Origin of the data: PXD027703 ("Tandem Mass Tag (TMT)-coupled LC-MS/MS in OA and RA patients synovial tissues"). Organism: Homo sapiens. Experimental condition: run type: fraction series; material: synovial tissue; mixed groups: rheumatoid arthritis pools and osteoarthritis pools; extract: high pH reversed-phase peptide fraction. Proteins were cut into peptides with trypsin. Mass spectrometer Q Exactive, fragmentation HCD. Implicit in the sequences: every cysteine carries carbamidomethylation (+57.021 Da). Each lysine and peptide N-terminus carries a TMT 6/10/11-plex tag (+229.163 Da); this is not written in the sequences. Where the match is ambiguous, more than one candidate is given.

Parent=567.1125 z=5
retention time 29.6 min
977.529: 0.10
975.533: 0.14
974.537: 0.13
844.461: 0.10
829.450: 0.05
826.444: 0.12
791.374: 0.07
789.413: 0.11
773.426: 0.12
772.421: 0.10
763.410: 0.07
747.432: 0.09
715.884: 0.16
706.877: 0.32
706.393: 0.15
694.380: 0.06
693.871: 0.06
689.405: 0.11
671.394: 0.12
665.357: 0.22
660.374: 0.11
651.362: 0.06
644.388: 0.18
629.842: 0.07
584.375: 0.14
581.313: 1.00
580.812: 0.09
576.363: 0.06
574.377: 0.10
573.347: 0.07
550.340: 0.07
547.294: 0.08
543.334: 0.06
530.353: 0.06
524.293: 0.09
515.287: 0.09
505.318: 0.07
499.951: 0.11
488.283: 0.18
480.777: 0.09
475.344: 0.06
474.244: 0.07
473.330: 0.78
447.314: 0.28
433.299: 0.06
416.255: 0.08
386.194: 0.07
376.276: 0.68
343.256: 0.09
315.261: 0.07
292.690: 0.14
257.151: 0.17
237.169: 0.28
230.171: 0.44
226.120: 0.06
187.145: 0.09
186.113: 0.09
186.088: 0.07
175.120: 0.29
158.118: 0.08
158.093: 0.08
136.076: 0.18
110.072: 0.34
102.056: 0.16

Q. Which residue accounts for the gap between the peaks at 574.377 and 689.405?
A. They sit 115.028 apart, and that matches aspartate (D) (residue mass 115.027).

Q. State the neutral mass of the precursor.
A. The calculation (m/z − 1.00728) × 5 returns 2830.526 Da.

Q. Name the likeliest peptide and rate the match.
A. EDKESNPATINAATELDTPK
Conf.: 0.99

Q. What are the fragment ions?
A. 102.056 (immonium E); 158.093 (int NA-CO); 186.088 (int NA); 230.171 (intact tag); 237.169 (y2++); 376.276 (y1); 416.255 (b3++); 473.330 (y2); 474.244 (b2); 480.777 (b4++); 515.287 (b5-H2O++); 524.293 (b5++); 574.377 (y3); 581.313 (b6++); 629.842 (b7++); 665.357 (b8++); 671.394 (y4-H2O); 689.405 (y4); 706.877 (b9-H2O++); 715.884 (b9++); 763.410 (b10-H2O++); 772.421 (b10++); 829.450 (b11++)
Looks chimeric with: ISVDEALR, 2+, precursor 566.34. Ions: 175.120 (y1); 488.283 (y4); 644.388 (b4); 773.426 (b5); 789.413 (y7); 844.461 (b6)